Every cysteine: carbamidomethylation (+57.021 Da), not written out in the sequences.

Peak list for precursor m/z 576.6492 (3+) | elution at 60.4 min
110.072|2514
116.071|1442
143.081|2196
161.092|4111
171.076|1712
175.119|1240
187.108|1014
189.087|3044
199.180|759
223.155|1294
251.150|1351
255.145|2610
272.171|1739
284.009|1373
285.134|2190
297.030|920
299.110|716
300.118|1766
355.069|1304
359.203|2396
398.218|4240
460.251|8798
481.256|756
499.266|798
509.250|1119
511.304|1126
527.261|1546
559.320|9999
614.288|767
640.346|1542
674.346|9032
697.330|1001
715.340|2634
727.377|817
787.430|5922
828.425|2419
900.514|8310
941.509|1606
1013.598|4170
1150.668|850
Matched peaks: 175.12 [y1 +R], 272.17 [y2 +P], 359.20 [y3 +S], 460.25 [y4 +T], 559.32 [y5 +V], 674.35 [y6 +D], 787.43 [y7 +I], 900.51 [y8 +I], 1013.60 [y9 +I], 1150.67 [y10 +H], 189.09 [b2 +TS], 715.34 [b6], 828.43 [b7 +I], 941.51 [b8 +I], 255.15 [y2-NH3], 171.08 [b2-H2O], 300.12 [b3-H2O], 697.33 [b6-H2O], 161.09 [a2], 223.16 [internal HI-CO], 251.15 [internal HI], 285.13 [internal FH], 398.22 [internal LFH], 511.30 [internal LFHI], 527.26 [internal ELFH], 110.07 [immonium H]
Match: TSELFHIIIDVTSPR (prob. 99%)
Mods: none
Theoretical neutral mass: 1726.9254 Da
Share of listed intensity explained: 85%
Bonds covered: 11 of 14
Source protein: C-type lectin domain family 1 member A (CLEC1A, Q8NC01)
Location: 218-232
Organism: Homo sapiens
Order not fixed by the main ion series: T1-S2, E3-F5

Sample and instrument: Biological source: Homo sapiens. Fragmentation: HCD.